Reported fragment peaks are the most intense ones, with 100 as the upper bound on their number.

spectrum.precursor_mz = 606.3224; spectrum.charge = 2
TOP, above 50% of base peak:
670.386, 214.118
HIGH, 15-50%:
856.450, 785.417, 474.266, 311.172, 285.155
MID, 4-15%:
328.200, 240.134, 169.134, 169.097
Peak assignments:
214.118,b3
285.155,b4
311.172,internal PVN
474.266,y4
670.386,y6
785.417,y7
856.450,y8
Best match: AAAAAADPVNNVK (prob. 99%)
PTMs: none
Monoisotopic mass: 1210.6306 Da
Precursor error: -0.3 ppm
Intensity explained: 87%
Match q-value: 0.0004
Order taken from the database: P8-V9, N10-K13

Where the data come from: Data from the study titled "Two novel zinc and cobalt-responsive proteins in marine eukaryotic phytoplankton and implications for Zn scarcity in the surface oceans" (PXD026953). Recorded for this sample: organism: Thalassiosira pseudonana; strain: CCMP1335; material: whole cells; treatment: cobalt added (no zinc); time: log phase; medium: EDTA-buffered trace metal seawater medium. Digestion protease: trypsin. Instrument: Q Exactive.